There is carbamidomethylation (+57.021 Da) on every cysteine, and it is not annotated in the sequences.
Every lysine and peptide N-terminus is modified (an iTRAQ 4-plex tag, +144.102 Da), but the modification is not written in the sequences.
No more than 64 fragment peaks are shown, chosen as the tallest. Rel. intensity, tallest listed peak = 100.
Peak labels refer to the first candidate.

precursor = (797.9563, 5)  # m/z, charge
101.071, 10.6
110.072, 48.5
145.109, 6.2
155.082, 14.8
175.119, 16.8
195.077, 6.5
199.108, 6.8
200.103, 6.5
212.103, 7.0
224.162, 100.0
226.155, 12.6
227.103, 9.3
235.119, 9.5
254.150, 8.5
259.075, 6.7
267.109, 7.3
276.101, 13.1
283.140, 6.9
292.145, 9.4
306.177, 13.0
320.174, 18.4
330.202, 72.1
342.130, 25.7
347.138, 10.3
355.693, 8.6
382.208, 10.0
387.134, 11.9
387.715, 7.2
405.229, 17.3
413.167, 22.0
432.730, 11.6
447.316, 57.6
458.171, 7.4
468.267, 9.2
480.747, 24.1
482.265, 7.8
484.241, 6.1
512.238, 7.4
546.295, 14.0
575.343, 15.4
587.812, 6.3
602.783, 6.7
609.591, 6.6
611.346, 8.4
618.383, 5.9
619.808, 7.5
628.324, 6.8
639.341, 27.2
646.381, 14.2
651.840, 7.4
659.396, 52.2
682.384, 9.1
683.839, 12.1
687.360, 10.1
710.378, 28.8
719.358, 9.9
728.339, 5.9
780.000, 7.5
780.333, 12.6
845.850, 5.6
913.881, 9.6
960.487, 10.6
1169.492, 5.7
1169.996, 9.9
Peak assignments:
- 175.12: y1 +R
- 447.32: y2 +K
- 224.16: y2^2
- 659.40: y4 +PD
- 330.20: y4^2
- 387.72: y5^2 +D
- 960.49: y7 +GE
- 480.75: y7^2
- 602.78: y9^2 +ED
- 292.15: b1 +M[Oxidation]
- 405.23: b2 +L
- 639.34: b4 +PH
- 320.17: b4^2
- 710.38: b5 +A
- 355.69: b5^2
- 432.73: b7^2 +PG
- 482.27: b8^2 +V
- 546.30: b9^2 +Q
- 619.81: b10^2 +M[Oxidation]
- 683.84: b11^2 +Q
- 719.36: b12^2 +A
- 913.88: y15-H3PO4^2
- 1169.49: y20-H3PO4^2
- 575.34: b4-CH4SO
- 646.38: b5-CH4SO
- 611.35: a4
- 682.38: a5
- 155.08: internal PG
- 199.11: internal PE-CO
- 200.10: internal QA
- 227.10: internal PE
- 235.12: internal PH
- 254.15: internal PGV
- 267.11: internal HE
- 276.10: internal QM[Oxidation]
- 342.13: internal PED
- 347.14: internal M[Oxidation]QA
- 382.21: internal PGVQ
- 413.17: internal PEDA
- 512.24: internal PEDAV
- 101.07: imm. Q
- 110.07: imm. H
- 145.11: whole tag
- 1170.00: y20-H3PO4^2 iso1
Sequence: M[Oxidation]LPHAPGVQM[Oxidation]QAIPEDAVHEDS[Phospho]GDEDGEDPDKR
ID confidence: secure
Runners-up: -
Calculated mass: 3984.7387 Da; Intensity explained: 83%; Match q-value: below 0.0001; Protein match: Histone deacetylase 2 (Hdac2, P70288); Species: Mus musculus; Observed mass: 3984.745 Da; Order not fixed by the main ion series: P3-H4, P6-G7, I13-D24, E25-D26, G27-E28, P30-D31

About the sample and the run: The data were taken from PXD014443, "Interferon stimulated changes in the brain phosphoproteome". The origin of the sample is Mus musculus. Sample conditions: material: primary astrocytes; extract: singly phosphorylated peptides; fraction: 2. Cleaved with trypsin. MS instrument: Q Exactive.